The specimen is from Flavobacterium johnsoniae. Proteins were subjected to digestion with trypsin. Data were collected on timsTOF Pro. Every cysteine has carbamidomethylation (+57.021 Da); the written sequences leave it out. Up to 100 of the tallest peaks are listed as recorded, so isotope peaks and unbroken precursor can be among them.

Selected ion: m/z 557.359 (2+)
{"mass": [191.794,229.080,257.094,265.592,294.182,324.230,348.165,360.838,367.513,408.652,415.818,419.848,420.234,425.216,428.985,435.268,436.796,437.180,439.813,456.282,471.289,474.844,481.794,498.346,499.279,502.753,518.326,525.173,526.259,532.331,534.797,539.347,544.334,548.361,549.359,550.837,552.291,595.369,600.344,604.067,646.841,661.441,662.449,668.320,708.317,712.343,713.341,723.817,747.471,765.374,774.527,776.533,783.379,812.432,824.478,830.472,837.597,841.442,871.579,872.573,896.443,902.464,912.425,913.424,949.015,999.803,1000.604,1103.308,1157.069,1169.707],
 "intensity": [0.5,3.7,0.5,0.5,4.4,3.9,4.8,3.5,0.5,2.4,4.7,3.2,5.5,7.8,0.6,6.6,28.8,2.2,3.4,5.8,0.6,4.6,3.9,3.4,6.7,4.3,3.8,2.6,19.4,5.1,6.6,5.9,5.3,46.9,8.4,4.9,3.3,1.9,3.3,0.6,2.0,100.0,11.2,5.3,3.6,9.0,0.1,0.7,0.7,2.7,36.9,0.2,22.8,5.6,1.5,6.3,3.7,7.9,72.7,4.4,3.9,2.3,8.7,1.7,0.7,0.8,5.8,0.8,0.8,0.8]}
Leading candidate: LEPLIIFIR
Probability: 0.99
Also possible: none found
Modifications: none
Intensity explained: 52%
Bond coverage: 6 of 8
From protein: ATP synthase subunit a (atpB, A0A1J7CS62)
Location: 197-205
Protein's organism: Flavobacterium johnsoniae
Neutral mass: 1112.703 Da
Termini: one end was not made by the enzyme
Identified fragments: y5 = 661.441; y7 = 871.579; y4 = 548.361; y6 = 774.527; y5 M+1 = 662.449; y4 M+1 = 549.359; y3 = 435.268; y8 = 1000.604; int. PLI = 324.230